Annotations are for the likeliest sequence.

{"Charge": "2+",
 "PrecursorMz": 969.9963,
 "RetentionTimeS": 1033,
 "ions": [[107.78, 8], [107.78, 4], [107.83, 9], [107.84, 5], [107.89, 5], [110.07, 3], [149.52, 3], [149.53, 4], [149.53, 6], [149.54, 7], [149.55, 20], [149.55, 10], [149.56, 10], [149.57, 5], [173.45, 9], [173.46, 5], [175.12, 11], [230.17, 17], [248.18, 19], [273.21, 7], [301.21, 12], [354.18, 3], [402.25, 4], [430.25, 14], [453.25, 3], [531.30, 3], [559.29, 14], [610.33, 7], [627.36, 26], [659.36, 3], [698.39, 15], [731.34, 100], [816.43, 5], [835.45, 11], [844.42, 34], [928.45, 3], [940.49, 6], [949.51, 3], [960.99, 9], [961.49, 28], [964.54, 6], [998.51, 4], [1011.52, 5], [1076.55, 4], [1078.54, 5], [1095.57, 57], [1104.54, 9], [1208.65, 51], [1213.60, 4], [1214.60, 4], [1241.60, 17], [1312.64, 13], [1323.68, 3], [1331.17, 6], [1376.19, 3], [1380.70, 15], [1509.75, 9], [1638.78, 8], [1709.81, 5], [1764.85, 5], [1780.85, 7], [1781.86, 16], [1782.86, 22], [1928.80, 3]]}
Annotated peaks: 110.07 (immonium H) | 175.12 (y1) | 230.17 (intact tag) | 273.21 (a1) | 301.21 (b1) | 354.18 (int PQQ) | 430.25 (b2) | 453.25 (int PQQV) | 531.30 (a3) | 559.29 (b3) | 610.33 (y5-17) | 627.36 (y5) | 698.39 (y6) | 731.34 (b5) | 816.43 (a6) | 835.45 (y7) | 844.42 (b6) | 960.99 (p-18(2+)) | 961.49 (p-17(2+)) | 998.51 (y8) | 1076.55 (a8) | 1078.54 (y9-17) | 1095.57 (y9) | 1104.54 (b8) | 1208.65 (y10) | 1213.60 (a9) | 1214.60 (a9 13C) | 1241.60 (b9) | 1312.64 (b10) | 1323.68 (y11) | 1380.70 (y12) | 1509.75 (y13) | 1638.78 (y14)
Best match: (+229.16)-AEEGDIPYHAPQQVR (confidence 99%)
Modified residues: a TMT 6/10/11-plex tag on the N-terminus
Intensity explained: 70%
Backbone bonds with an ion: 11 of 14
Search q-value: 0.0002
From protein: IQ domain-containing protein N (IQCN, Q9H0B3)
Residues: 158-172
Species: Homo sapiens
Precursor neutral mass: 1937.978 Da
Residues the ladder does not order: P11-V14

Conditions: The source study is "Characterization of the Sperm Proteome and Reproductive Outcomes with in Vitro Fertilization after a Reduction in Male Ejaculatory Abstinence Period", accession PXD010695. In terms of species, the sample is from Homo sapiens. The sample: material: sperm from semen; clinical group: normal. Cleavage enzyme: trypsin. Instrument: Orbitrap Fusion; fragmentation: HCD.